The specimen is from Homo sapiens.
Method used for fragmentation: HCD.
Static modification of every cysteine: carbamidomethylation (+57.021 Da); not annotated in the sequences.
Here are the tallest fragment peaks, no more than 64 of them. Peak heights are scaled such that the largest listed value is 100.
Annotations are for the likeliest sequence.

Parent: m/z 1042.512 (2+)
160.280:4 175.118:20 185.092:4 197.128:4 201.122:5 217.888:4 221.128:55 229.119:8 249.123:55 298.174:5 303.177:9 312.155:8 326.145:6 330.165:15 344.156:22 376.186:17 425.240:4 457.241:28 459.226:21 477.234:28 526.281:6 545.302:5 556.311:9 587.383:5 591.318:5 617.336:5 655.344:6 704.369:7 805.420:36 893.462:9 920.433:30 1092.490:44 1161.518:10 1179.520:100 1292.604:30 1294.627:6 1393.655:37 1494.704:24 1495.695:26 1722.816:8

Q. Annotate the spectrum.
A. 175.118 [y1] | 303.177 [y2] | 617.336 [y5] | 704.369 [y6] | 805.420 [y7] | 920.433 [y8] | 1092.490 [y10] | 1179.520 [y11] | 1292.604 [y12] | 1393.655 [y13] | 1494.704 [y14] | 1722.816 [y16] | 249.123 [b2] | 477.234 [b4] | 1161.518 [y11-H2O] | 459.226 [b4-H2O] | 221.128 [a2] | 201.122 [int LS] | 229.119 [int ID] | 312.155 [int DLT-H2O] | 330.165 [int DLT] | 376.186 [int FID] | 1495.695 [y14 isotope]

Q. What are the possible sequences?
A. {"TFIDLTTLSGDDTSSNIQR": "almost certain, 99%"}

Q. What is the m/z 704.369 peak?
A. m/z 704.369: y6, the last 6 residues (SSNIQR), charge 1+.